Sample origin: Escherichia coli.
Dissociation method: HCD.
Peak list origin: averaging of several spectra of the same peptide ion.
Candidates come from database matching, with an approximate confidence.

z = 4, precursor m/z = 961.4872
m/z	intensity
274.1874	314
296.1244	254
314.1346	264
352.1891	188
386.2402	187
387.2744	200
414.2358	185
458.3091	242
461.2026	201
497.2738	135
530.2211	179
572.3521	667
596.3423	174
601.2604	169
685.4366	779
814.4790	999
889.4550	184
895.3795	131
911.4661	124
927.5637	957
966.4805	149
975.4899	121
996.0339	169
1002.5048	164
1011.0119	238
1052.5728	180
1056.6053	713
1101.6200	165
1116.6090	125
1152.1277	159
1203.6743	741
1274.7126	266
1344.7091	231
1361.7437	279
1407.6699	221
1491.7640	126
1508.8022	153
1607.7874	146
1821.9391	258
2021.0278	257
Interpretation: LSNVTVGAGMVHEPVSQ[+0.9840]ATAAPSEFSAFELELNALVR
Conf.: more likely than not, 70%
Also possible: LSN[+0.9840]VTVGAGMVHEPVSQATAAPSEFSAFELELNALVR (less likely, 20%)
Protein: Sulfate adenylyltransferase subunit 1 (cysN, P23845)
Fragment assignments under the best match: 814.4790 y7, 927.5637 y8, 685.4366 y6, 1203.6743 y10, 1056.6053 y9, 572.3521 y5, 274.1874 y2, 1361.7437 y12, 1274.7126 y11, 314.1346 int PSE, 1821.9391 y16, 296.1244 int PSE-H2O, 458.3091 y4, 1344.7091 y12-NH3, 461.2026 int PSEF, 387.2744 y3, 386.2402 a4, 414.2358 b4, 596.3423 b6-H2O, 1002.5048 b21-H2O++, 1508.8022 y13, 497.2738 b5-H2O, 1491.7640 b15, 911.4661 y16++